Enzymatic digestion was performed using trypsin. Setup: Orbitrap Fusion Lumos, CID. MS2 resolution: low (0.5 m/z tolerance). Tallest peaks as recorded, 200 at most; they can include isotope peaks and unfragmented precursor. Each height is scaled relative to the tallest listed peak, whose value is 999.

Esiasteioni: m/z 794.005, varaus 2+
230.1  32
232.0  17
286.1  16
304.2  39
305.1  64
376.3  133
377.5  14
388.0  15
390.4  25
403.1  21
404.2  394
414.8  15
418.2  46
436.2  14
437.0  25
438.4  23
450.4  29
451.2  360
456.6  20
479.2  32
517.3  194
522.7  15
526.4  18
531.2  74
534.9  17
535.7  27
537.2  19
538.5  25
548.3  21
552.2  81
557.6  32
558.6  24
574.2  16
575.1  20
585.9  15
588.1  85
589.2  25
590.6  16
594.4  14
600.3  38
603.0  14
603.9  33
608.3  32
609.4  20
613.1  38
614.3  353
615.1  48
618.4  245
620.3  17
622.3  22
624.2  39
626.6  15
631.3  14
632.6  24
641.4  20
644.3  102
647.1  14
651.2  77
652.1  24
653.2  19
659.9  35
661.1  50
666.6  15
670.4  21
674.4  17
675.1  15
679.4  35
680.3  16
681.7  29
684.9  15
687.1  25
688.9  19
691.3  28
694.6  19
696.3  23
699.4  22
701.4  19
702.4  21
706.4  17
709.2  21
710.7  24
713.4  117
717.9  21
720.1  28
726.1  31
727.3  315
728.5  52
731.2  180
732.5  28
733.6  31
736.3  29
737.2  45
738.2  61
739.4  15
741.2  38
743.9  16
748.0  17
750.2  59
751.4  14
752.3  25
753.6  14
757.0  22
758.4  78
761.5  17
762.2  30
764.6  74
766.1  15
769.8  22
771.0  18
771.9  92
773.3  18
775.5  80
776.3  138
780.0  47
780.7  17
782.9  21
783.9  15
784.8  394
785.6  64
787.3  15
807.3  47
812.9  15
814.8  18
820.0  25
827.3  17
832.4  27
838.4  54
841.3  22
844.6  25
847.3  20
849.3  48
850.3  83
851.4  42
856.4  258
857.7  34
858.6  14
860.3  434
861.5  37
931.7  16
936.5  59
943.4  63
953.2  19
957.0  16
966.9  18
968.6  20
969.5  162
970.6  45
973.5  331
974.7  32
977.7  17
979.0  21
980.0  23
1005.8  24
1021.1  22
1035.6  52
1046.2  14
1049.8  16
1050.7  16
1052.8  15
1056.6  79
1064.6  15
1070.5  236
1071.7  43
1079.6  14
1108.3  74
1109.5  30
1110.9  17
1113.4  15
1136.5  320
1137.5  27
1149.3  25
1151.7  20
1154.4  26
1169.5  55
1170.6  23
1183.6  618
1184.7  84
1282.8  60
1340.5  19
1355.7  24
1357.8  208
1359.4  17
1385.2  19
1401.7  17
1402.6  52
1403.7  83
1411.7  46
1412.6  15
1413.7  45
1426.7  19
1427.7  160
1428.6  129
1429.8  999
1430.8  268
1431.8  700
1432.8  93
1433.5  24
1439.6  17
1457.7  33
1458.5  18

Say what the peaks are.
a1	376.3
b1	404.2
y1	451.2
b2	517.3
b3-H2O	600.3
y2	614.3
y2 13C	615.1
b3	618.4
b4-H2O	713.4
y3	727.3
parent-H2O 2+	784.8
y4-H2O	838.4
y4	856.4
b5	860.3
y5	969.5
y5 13C	970.6
b6	973.5
y6	1070.5
y6 13C	1071.7
b7	1136.5
b7 13C	1137.5
y7	1183.6
y7 13C	1184.7

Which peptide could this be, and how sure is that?
[+304.2071]-VLTLELYK[+304.2071] - high

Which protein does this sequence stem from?
Creatine kinase M-type (CKM, P06732), residues 33 to 40.

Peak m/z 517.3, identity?
m/z 517.3 is due to b2, that is, the first 2 residues (VL), charge 1+.

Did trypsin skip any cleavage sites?
Zero missed sites.

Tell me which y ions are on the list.
y1, y2, y3, y4, y5, y6 and y7.